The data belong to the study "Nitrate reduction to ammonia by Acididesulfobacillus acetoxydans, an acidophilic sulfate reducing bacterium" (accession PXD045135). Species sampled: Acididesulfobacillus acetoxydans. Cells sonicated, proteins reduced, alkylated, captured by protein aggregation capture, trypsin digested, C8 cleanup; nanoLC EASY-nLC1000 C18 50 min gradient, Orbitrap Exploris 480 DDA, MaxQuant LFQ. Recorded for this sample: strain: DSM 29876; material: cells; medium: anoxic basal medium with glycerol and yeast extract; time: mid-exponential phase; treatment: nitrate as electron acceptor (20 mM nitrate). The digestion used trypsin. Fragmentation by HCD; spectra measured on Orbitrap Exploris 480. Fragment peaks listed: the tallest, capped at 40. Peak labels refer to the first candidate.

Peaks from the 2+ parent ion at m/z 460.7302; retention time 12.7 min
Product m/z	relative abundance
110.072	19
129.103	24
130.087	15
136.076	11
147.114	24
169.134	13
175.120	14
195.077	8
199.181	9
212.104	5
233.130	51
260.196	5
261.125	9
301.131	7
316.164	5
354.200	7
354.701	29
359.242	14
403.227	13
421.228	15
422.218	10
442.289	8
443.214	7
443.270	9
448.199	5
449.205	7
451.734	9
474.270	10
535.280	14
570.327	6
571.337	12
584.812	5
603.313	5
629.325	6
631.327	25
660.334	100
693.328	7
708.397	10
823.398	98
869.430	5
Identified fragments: y1 +R (175.120); y3 +AL (359.242); y4 +D (474.270); y5 +E (603.313); y6 +G (660.334); y7 +Y (823.398); b2 +PY (261.125); a2 (233.130); imm. Y (136.076)
Leading candidate: PYGEDALR
Probability: 99%
PTMs: none
Precursor mass error: +6.4 ppm
Share of listed intensity explained: 48%
Cleavages seen: 6 of 7
Protein's organism: Acididesulfobacillus acetoxydans
Neutral mass: 919.446 Da